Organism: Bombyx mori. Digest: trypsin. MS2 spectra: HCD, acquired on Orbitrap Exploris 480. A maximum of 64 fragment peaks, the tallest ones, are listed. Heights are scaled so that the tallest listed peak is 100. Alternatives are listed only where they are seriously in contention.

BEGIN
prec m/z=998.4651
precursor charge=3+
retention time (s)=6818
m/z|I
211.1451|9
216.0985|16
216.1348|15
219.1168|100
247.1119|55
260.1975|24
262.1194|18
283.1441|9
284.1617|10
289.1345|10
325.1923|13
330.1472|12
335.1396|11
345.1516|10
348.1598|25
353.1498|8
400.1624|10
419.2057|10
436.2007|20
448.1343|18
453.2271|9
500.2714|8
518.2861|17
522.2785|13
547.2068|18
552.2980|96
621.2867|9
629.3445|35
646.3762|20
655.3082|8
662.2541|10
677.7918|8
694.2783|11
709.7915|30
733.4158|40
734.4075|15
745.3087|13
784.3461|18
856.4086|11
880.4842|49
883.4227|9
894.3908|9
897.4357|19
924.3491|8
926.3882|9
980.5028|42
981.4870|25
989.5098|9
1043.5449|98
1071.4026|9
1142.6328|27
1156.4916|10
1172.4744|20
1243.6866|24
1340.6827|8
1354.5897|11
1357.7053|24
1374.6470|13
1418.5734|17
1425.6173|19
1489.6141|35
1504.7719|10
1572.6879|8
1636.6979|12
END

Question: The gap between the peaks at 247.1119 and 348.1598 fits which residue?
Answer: They sit 101.0479 apart, and that matches threonine (T) (residue mass 101.0477).

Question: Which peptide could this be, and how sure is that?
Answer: {"M[Oxidation]VTFFDHFDFDAFNTVYFSKEELK": "near certain"}

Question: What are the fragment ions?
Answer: 216.0985 is internal-NT; 216.1348 is internal-SK; 219.1168 is a2; 247.1119 is b2; 260.1975 is y2; 262.1194 is internal-FN; 284.1617 is b3-CH4SO; 330.1472 is b3-H2O; 348.1598 is b3; 400.1624 is internal-FDH; 500.2714 is y4-H2O; 518.2861 is y4; 522.2785 is y8++; 629.3445 is y5-NH3; 646.3762 is y5; 709.7915 is b11++; 733.4158 is y6; 745.3087 is b12++; 880.4842 is y7; 894.3908 is b7; 926.3882 is b15++; 1043.5449 is y8; 1156.4916 is b9; 1340.6827 is y11-NH3; 1357.7053 is y11; 1418.5734 is b11; 1425.6173 is b12-CH4SO; 1489.6141 is b12; 1504.7719 is y12; 1572.6879 is b13-CH4SO; 1636.6979 is b13

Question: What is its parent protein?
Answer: Arylphorin (100862800, G9I6Y1), residues 465 to 488 (other genes whose proteins hold it: 1).

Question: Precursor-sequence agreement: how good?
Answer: The theoretical m/z is 998.4616, which gives an error of +3.5 ppm.

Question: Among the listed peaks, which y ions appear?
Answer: y2, y4, y5, y6, y7, y8, y11 and y12.

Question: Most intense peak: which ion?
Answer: At m/z 219.1168 the ion is a2, which denotes the first 2 residues (MV), charge 1+, minus CO.